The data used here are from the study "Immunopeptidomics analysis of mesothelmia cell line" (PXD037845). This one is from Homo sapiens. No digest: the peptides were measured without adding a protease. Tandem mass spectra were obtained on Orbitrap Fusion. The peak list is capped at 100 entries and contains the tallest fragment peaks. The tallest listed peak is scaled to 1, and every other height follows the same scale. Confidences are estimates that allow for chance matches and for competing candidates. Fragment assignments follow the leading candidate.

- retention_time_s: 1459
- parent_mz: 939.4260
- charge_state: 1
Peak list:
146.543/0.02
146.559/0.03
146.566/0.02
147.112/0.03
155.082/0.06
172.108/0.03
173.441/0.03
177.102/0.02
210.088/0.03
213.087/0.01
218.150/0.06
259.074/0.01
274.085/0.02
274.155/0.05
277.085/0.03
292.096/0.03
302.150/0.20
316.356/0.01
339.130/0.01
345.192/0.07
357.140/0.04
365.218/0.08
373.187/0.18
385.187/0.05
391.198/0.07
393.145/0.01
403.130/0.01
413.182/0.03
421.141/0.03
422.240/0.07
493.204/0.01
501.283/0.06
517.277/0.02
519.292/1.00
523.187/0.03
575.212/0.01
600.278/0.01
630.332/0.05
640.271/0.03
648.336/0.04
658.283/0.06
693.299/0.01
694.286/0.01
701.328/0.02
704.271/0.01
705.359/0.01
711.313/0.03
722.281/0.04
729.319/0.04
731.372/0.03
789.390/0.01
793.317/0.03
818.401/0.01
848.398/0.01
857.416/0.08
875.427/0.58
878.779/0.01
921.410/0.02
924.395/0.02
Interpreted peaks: y1 (147.11); y2 (218.15); y3 (365.22); y4 (422.24); y5 (519.29); y6 (648.34); b3 (292.10); b4 (421.14); b6 (575.21); b7 (722.28); b8 (793.32); y7-CH4SO (731.37); y8-CH4SO (818.40); b4-CH4SO (357.14); b4-H2O (403.13); b7-CH4SO (658.28); b7-H2O (704.27); b8-CH4SO (729.32); a4 (393.15); a7 (694.29); p-CH4SO (875.43); p-H2O (921.41); int. PG (155.08); int. M(+15.99)E-H2O (259.07); int. M(+15.99)E (277.09); int. PGF (302.15); int. PGFA (373.19)
Best hit: GSM(+15.99)EPGFAK [99%]
PTMs: oxidation on M3; Elemental formula: C40H62N10O14S; Explained intensity: 75%; From protein: Kelch-like protein 11 (KLHL11, Q9NVR0); Protein's organism: Homo sapiens; Measured neutral mass: 938.419 Da